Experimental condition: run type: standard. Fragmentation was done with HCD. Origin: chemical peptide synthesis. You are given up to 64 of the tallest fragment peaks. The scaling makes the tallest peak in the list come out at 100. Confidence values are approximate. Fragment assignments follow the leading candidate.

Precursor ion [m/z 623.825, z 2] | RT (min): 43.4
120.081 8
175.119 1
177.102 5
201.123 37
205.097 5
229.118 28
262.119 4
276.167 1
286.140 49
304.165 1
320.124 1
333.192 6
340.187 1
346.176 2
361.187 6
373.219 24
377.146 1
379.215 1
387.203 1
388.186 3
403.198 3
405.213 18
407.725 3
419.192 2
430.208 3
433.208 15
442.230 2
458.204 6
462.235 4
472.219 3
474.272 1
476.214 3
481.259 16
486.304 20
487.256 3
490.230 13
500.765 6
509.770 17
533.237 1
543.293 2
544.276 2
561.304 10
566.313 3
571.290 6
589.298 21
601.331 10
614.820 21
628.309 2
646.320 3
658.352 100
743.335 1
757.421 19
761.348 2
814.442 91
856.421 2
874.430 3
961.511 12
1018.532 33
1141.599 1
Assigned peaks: [(120.081, "immonium F"), (175.119, "y1"), (177.102, "internal-GF-CO"), (201.123, "a2"), (205.097, "internal-GF"), (229.118, "b2"), (262.119, "internal-GFG"), (276.167, "y2"), (286.140, "b3"), (304.165, "internal-FGV"), (361.187, "internal-GFGV"), (373.219, "y3"), (379.215, "y7(2+)"), (405.213, "a4"), (407.725, "y8(2+)"), (433.208, "b4"), (462.235, "a5"), (472.219, "b5-H2O"), (481.259, "y9(2+)"), (486.304, "y4"), (490.230, "b5"), (500.765, "y10-H2O(2+)"), (509.770, "y10(2+)"), (561.304, "a6"), (566.313, "y11(2+)"), (571.290, "b6-H2O"), (589.298, "b6"), (601.331, "y5"), (614.820, "prec-H2O(2+)"), (628.309, "b7-H2O"), (646.320, "b7"), (658.352, "y6"), (743.335, "b8-H2O"), (757.421, "y7"), (761.348, "b8"), (814.442, "y8"), (856.421, "b9-H2O"), (874.430, "b9"), (961.511, "y9"), (1018.532, "y10")]
First choice: DLGFGVGDLPTR - confident
Mods: none
Monoisotopic mass: 1245.6354 Da
Share of listed intensity explained: 93%
Bond coverage: 11 of 11
Neutral mass: 1245.635 Da